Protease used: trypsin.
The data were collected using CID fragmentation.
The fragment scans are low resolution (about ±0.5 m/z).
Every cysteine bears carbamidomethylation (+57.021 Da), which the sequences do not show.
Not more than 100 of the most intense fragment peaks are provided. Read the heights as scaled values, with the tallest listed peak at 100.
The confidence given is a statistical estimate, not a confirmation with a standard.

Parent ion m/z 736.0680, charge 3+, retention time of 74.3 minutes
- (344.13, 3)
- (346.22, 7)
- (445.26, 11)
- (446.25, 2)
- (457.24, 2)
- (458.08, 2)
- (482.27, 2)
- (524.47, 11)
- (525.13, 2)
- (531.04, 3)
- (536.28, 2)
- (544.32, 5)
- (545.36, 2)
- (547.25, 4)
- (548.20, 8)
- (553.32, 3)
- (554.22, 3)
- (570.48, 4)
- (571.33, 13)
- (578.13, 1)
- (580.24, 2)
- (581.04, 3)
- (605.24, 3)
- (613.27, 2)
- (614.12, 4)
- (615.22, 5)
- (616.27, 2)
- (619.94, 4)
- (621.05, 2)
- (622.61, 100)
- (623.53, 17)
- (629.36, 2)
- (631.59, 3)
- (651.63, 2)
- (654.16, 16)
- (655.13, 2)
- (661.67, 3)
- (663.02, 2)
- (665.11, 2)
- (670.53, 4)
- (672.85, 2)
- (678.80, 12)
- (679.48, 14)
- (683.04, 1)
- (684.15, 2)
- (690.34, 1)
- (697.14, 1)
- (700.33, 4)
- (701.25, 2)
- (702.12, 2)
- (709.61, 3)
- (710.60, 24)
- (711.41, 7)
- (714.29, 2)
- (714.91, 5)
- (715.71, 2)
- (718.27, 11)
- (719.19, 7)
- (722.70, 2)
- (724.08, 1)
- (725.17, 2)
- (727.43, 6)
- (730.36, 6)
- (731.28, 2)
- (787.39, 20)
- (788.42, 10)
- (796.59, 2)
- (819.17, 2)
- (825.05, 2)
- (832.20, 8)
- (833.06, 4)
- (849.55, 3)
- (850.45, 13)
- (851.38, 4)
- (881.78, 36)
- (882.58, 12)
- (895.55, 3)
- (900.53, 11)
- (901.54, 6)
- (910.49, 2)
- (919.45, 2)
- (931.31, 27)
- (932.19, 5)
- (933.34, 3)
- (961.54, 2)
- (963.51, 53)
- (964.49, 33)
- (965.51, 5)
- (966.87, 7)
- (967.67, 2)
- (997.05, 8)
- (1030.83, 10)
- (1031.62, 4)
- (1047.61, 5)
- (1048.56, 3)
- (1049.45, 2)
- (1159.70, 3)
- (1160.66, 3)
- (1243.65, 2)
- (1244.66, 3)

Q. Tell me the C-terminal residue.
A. Lysine (K).

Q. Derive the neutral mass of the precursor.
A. Applying (m/z − 1.00728) × 3 yields 2205.182 Da.

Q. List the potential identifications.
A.
1. TLAGADHAIIPVM(ox)LGDAVVAQK | high

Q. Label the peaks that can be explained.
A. y3 = 346.22, y4 = 445.26, y4 13C = 446.25, y10 2+ = 524.47, y5 = 544.32, y5 13C = 545.36, b12-H2O 2+ = 571.33, y12 2+ = 622.61, b13 2+ = 654.16, y13 2+ = 678.80, b14 2+ = 710.60, y8 = 787.39, y8 13C = 788.42, b9 = 850.45, b9 13C = 851.38, b18 2+ = 881.78, y9 = 900.53, y9 13C = 901.54, b19 2+ = 931.31, b10 = 963.51, b10 13C = 964.49, b21 2+ = 1030.83, y10 = 1047.61, y10 13C = 1048.56, b12 = 1159.70, b12 13C = 1160.66, y12 = 1243.65

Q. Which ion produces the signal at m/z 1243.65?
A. The peak at m/z 1243.65 is y12: the last 12 residues (PVMLGDAVVAQK), charge 1+.

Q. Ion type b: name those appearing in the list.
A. b9, b10, b12, b13, b14, b18, b19 and b21.

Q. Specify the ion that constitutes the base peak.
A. It is y12 2+ at m/z 622.61: the last 12 residues (PVMLGDAVVAQK), charge 2+.